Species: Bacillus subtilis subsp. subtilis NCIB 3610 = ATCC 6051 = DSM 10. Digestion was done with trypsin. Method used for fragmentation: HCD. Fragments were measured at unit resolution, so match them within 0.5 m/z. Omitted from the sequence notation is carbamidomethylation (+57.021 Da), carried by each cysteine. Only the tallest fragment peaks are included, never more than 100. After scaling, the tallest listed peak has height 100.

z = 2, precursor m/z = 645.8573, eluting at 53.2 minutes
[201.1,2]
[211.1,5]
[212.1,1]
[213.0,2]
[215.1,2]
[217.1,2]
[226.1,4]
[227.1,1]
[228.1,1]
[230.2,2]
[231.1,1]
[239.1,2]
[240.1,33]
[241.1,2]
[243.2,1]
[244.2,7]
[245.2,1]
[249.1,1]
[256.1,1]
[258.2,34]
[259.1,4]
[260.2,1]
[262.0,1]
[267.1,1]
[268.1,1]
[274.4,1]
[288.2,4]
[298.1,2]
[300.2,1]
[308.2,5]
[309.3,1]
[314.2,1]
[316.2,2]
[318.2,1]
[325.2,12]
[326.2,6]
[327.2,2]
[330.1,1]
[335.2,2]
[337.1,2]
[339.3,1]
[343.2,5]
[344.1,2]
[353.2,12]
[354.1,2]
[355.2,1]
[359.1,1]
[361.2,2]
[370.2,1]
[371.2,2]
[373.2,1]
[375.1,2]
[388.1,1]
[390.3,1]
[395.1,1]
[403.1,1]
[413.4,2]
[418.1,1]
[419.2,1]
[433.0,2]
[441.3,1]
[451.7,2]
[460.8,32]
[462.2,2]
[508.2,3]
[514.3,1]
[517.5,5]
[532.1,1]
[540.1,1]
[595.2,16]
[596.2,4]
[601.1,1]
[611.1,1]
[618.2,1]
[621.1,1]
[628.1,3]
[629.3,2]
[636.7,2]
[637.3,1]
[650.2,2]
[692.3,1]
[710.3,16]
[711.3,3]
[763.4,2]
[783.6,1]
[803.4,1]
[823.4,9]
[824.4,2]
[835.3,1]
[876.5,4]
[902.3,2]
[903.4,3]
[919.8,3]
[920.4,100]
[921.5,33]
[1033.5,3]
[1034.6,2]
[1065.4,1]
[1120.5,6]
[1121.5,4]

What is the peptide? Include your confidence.
GLSLPLDSFSVR - 99%

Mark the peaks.
b3-H2O 240.1
b3 258.2
b4-H2O 353.2
b4 371.2
y8++ 460.8
y4 508.2
y9++ 517.5
y5 595.2
y5 M+1 596.2
y6 710.3
y6 M+1 711.3
y7 823.4
y7 M+1 824.4
y8-NH3 903.4
y8 920.4
y8 M+1 921.5
y9 1033.5
y9 M+1 1034.6
y10 1120.5
y10 M+1 1121.5

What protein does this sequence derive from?
4'-phosphopantetheinyl transferase ffp (ffp, Q9F4F7), residues 160 to 171; number of other genes with the same peptide: 16.